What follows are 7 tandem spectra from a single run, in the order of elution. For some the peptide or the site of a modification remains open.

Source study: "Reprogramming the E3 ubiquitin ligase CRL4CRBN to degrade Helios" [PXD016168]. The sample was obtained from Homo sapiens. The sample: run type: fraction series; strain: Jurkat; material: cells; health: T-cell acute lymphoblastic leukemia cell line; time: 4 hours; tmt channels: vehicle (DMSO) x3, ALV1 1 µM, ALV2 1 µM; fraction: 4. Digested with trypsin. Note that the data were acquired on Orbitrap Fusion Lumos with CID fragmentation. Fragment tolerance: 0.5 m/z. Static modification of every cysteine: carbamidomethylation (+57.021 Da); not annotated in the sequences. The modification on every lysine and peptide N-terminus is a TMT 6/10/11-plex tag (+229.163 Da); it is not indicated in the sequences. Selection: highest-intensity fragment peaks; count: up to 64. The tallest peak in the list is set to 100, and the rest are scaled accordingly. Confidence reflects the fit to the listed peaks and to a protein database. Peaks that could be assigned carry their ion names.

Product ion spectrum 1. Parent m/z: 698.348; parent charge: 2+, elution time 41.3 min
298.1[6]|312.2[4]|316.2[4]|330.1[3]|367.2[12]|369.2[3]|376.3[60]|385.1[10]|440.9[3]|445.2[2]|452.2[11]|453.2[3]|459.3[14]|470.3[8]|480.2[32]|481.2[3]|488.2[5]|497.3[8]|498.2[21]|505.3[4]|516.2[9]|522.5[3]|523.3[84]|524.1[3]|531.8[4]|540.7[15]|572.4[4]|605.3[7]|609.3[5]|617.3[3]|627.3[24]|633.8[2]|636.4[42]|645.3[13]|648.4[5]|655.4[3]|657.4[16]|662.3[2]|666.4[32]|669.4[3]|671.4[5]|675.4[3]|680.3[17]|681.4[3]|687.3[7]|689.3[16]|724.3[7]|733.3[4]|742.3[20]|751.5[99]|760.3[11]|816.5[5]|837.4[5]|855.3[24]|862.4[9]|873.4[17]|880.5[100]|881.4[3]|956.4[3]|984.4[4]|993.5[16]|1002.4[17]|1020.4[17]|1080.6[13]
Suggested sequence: not identified

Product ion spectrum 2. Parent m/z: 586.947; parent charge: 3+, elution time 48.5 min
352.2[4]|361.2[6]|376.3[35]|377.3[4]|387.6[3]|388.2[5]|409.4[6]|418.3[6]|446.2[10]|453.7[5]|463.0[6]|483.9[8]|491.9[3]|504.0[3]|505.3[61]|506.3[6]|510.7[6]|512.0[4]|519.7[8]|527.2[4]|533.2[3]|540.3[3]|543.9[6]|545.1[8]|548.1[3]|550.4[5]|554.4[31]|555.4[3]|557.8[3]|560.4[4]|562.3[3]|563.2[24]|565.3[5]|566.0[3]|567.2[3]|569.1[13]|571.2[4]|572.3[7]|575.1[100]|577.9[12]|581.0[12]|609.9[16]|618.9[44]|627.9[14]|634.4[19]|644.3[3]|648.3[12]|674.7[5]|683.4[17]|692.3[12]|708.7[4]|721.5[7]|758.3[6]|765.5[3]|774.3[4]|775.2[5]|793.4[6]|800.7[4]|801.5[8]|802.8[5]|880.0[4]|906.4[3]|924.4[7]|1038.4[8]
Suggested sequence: no confident match

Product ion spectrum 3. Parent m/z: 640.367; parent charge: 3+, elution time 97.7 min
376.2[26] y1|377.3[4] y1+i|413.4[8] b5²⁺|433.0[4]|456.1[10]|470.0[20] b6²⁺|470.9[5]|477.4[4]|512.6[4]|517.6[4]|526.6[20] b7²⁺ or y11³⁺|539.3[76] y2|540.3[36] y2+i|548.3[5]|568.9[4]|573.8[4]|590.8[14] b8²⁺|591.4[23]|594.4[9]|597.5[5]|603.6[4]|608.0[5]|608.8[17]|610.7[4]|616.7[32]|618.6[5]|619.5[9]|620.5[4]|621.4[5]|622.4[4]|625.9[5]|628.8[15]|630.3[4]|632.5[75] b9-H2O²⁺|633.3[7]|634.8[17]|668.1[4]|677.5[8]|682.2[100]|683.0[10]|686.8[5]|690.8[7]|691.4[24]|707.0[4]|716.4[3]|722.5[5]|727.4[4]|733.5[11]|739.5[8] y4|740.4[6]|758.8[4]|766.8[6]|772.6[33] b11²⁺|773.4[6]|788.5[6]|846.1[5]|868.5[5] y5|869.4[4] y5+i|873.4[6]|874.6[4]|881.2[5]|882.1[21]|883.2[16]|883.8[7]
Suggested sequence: IHGCQILETVYK
Chance of being right: 0.55
Other possibilities: something unlisted (0.45)

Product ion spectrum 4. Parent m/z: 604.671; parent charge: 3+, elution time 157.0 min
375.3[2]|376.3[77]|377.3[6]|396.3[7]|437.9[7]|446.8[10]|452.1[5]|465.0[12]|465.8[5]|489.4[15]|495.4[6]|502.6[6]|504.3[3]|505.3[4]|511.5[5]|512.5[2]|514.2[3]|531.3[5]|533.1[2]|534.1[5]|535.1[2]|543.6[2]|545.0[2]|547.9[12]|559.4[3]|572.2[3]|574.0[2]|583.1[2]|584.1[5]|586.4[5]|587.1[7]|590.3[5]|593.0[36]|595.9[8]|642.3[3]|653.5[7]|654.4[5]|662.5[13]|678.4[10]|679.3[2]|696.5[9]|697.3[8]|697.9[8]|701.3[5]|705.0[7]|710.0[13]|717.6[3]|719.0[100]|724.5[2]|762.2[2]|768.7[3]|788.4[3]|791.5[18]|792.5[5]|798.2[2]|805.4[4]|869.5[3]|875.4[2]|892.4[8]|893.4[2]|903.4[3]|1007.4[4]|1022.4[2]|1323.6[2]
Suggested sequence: unidentified

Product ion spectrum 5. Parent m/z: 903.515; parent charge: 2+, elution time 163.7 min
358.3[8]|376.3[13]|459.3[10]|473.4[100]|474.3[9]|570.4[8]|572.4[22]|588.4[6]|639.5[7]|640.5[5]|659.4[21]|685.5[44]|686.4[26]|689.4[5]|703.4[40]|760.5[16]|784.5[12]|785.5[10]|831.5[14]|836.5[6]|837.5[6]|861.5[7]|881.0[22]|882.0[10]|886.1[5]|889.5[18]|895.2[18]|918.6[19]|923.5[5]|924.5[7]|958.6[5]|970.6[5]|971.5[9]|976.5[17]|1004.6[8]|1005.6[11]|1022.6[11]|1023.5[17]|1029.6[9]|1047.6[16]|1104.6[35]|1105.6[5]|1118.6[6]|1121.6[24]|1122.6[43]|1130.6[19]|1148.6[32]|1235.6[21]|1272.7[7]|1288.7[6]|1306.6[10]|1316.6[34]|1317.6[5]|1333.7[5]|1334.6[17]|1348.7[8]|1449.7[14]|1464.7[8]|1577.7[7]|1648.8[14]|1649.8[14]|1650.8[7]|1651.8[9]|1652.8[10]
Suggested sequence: not identified

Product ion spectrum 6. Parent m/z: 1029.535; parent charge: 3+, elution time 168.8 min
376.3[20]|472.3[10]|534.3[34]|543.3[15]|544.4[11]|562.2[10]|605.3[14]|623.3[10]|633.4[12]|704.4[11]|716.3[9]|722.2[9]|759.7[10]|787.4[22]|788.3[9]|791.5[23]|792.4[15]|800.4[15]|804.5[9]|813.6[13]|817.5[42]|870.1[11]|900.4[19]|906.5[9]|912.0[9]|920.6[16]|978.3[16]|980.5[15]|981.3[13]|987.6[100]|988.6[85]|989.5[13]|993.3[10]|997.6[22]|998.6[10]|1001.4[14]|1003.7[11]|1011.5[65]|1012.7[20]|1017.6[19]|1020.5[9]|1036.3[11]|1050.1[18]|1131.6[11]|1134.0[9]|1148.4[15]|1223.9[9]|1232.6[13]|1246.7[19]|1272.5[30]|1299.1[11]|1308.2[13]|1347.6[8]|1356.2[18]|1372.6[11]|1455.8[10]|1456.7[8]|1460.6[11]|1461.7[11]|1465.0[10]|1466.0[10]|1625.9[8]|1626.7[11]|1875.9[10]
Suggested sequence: not identified

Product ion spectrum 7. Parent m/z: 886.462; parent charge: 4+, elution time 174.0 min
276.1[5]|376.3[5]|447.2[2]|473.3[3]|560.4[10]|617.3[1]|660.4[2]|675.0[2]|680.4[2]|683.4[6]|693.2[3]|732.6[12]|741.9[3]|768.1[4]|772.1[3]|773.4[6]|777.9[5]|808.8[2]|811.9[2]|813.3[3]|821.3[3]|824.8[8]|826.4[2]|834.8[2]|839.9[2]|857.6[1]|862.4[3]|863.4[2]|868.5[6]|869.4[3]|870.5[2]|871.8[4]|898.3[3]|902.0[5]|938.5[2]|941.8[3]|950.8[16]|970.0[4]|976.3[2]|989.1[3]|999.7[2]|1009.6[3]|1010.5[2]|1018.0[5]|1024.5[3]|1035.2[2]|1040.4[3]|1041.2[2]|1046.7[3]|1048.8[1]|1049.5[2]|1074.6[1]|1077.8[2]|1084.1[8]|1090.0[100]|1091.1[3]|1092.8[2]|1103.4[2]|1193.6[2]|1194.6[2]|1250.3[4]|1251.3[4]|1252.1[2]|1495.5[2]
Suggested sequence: not identified